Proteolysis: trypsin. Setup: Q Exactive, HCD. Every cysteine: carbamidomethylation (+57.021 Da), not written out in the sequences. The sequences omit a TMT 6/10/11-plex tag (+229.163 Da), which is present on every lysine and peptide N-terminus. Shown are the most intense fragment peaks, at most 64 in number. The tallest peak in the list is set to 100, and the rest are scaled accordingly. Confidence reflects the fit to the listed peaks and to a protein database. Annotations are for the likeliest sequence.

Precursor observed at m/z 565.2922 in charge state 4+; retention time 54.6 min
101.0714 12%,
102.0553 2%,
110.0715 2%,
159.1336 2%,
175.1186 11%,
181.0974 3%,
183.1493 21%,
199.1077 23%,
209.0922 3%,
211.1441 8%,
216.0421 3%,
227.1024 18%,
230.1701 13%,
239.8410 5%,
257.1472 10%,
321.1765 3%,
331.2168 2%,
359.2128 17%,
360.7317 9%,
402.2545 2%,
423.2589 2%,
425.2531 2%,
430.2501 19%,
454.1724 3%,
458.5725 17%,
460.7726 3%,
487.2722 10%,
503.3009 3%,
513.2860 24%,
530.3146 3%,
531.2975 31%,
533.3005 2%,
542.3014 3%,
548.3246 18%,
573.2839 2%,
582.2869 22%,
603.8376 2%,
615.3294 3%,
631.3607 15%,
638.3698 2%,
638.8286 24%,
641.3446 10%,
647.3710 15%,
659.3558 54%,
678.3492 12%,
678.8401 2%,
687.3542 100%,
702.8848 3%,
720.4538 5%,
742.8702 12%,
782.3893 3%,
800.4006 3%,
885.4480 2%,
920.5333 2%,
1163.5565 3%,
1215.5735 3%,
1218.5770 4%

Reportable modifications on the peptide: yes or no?
Yes, it bears phosphorylation on Y9.

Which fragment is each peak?
  175.1186 y1 +R
  720.4538 y4 +STK
  360.7317 y4^2
  425.2531 y5^2 +E
  920.5333 y6 +A
  460.7726 y6^2
  1163.5565 y7 +Y[Phospho]
  582.2869 y7^2
  638.8286 y8^2 +I
  687.3542 y9^2 +P
  458.5725 y9^3
  800.4006 y11^2 +PE
  359.2128 b1 +E
  430.2501 b2 +A
  531.2975 b3 +T
  659.3558 b4 +Q
  885.4480 b6 +PE
  573.2839 y7-H2O^2
  678.3492 y9-H2O^2
  678.8401 y9-NH3^2
  742.8702 y10-H2O^2
  513.2860 b3-H2O
  641.3446 b4-H2O
  331.2168 a1
  402.2545 a2
  503.3009 a3
  631.3607 a4
  183.1493 int(PI-CO)
  199.1077 int(PE-CO)
  209.0922 int(PE-H2O)
  211.1441 int(PI)
  227.1024 int(PE)
  454.1724 int(PIY[Phospho])
  101.0714 imm. Q
  102.0553 imm. E
  216.0421 imm. Y(ph)
  230.1701 cleaved tag

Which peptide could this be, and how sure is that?
1. EATQPEPIY[Phospho]AESTKR	99%